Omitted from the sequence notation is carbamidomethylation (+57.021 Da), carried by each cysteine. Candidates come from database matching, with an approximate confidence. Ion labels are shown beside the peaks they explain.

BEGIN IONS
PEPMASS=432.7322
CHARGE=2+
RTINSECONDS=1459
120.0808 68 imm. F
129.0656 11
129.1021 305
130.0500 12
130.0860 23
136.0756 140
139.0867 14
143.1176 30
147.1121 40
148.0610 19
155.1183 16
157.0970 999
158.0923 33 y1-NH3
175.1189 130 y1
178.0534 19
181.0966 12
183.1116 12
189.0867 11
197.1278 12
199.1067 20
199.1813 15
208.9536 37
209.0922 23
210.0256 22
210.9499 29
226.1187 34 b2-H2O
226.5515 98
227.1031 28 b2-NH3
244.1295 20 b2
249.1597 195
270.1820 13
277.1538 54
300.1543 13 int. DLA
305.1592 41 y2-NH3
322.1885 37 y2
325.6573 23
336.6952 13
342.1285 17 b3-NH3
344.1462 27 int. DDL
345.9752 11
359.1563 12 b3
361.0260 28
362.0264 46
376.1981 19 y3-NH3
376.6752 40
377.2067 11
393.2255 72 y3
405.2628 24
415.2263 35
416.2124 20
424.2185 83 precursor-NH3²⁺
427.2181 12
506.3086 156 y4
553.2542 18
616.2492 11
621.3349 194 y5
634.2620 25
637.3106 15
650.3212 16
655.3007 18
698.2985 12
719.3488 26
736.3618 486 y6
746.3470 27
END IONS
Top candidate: KDDLAFR, probability 99%
Chemical formula: C38H61N11O12
Share of listed intensity explained: 36%
Backbone bonds with an ion: 6 of 6
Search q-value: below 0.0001
Organism: Fervidobacterium pennivorans
Precursor neutral mass: 863.450 Da

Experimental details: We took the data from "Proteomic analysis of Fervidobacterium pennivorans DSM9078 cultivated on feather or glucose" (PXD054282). Organism of origin: Fervidobacterium pennivorans DSM 9078. Experimental condition: strain: DSM 9078; genome: CP003260. Protease: trypsin. Instrument | Orbitrap Exploris 480.